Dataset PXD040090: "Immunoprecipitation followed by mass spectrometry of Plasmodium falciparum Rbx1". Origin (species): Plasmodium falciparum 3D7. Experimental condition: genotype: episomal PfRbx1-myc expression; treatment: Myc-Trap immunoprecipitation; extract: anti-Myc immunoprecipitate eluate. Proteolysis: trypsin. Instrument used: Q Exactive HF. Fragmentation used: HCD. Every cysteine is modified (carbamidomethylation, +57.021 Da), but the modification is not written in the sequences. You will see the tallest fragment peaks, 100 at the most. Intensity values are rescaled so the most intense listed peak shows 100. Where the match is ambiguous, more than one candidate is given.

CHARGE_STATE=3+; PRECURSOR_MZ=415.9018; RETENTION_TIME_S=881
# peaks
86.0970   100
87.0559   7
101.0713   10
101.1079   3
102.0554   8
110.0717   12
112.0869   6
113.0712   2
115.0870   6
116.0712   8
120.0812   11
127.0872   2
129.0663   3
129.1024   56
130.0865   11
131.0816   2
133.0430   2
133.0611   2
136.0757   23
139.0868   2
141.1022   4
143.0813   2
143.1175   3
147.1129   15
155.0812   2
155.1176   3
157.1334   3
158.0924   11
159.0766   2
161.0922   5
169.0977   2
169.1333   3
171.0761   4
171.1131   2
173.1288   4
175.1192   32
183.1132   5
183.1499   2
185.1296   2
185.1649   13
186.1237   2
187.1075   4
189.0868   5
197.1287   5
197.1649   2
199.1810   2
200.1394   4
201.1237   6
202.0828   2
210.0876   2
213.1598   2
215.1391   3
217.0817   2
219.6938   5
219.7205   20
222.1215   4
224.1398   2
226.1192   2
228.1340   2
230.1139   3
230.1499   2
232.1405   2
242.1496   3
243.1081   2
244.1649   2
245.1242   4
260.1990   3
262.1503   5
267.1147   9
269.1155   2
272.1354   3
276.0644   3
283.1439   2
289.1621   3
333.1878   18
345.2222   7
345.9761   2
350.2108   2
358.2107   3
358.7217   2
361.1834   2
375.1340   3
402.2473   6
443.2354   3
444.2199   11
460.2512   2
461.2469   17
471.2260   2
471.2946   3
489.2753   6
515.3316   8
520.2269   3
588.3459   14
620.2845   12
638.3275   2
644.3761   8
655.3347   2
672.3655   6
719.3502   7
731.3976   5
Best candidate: KTQLSNIQASR
Certainty: almost certain, 99%
PTMs: none; Theoretical neutral mass: 1244.6837 Da; Mass error: -0.1 ppm; Matched intensity: 38%; Backbone bonds with an ion: 8 of 10; From protein: T-complex protein 1 subunit gamma (PF3D7_1229500, Q8I5C4); Observed mass: 1244.684 Da; Residues the ladder does not order: K1-T2, S5-N6
Peak annotations: imm L/I 86.10; imm N 87.06; imm Q 101.07; a1 101.11; imm R-NH3 112.09; y1-NH3 158.09; y1 175.12; y4-H2O++ 222.12; b2 230.15; y2-NH3 245.12; y2 262.15; y3 333.19; b3 358.21; y4-H2O 443.24; y4-NH3 444.22; y4 461.25; b4 471.29; a6 644.38; b6-NH3 655.33; b6 672.37